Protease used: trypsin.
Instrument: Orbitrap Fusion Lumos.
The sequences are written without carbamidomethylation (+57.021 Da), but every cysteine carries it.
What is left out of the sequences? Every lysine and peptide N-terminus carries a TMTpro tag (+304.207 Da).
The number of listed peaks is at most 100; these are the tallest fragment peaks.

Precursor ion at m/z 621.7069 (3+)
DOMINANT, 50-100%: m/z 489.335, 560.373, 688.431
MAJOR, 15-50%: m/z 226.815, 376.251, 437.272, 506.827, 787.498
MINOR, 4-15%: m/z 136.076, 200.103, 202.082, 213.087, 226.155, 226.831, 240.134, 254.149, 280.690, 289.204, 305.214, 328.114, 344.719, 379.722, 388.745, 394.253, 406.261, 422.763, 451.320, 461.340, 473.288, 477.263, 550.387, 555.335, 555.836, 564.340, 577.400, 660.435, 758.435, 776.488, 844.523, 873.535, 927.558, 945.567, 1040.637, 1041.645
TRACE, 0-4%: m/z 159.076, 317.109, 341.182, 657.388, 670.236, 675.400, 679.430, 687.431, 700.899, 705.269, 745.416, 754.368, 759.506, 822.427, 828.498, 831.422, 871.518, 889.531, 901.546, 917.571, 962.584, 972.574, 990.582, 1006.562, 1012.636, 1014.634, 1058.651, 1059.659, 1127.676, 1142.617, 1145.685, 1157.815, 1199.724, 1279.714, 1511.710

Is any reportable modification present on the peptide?
The answer is no.

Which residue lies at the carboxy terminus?
K, lysine.

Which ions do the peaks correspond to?
y1 +K = 451.32 | y2 +V = 550.39 | y3 +E = 679.43 | y4 +P = 776.49 | y4(2+) = 388.75 | y5 +P = 873.54 | y5(2+) = 437.27 | b1 +T = 406.26 | b4 +PAT = 675.40 | b6 +TL = 889.53 | b7 +T = 990.58 | b4-H2O = 657.39 | b5-H2O = 758.44 | b6-H2O = 871.52 | b7-H2O = 972.57 | a7 = 962.58 | cleaved tag = 305.21

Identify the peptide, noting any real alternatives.
TPATTLTPPEVK
Posterior probability: 0.99